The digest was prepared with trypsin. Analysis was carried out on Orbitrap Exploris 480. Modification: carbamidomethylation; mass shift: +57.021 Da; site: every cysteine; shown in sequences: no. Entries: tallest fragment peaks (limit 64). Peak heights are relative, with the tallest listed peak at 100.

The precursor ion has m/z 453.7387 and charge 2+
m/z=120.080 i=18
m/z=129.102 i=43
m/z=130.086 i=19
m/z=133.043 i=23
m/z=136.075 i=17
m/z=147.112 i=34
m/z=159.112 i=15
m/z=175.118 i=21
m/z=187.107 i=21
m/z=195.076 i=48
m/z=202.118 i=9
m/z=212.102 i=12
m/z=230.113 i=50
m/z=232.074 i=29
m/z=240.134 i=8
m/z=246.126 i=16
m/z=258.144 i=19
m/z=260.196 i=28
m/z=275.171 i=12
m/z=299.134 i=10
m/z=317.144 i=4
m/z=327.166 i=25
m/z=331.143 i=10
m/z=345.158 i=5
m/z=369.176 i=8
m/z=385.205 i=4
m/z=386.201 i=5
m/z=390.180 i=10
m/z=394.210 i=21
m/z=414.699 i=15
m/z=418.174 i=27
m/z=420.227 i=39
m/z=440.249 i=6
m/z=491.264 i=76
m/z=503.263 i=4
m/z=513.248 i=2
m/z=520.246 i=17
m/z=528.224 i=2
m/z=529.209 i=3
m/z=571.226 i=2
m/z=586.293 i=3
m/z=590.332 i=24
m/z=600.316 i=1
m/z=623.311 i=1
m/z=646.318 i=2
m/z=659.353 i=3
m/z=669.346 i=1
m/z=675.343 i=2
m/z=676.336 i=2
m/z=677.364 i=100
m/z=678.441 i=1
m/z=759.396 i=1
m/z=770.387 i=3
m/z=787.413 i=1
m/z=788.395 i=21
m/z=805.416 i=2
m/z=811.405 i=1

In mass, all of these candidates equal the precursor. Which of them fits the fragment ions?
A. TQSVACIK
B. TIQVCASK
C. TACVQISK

Option: A; peptide: TQSVACIK. The counts of b and y ions that match are 9 for A, 2 for B and 2 for C.

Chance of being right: 0.99
Explained peaks:
677.364: y6
491.264: y4
230.113: b2
129.102: y1-H2O
420.227: y3
147.112: y1
232.074: internal-AC
260.196: y2
418.174: internal-SVAC
590.332: y5
133.043: C(cam) immonium
788.395: y7-NH3
187.107: internal-SV
394.210: y7-H2O^2+
258.144: internal-SVA
130.086: y1-NH3
159.112: internal-SV-CO
212.102: b2-H2O
331.143: internal-VAC
299.134: b3-H2O
202.118: a2
240.134: internal-SVA-H2O
386.201: internal-QSVA
345.158: internal-ACI
317.144: b3
659.353: y6-H2O
805.416: y7
787.413: y7-H2O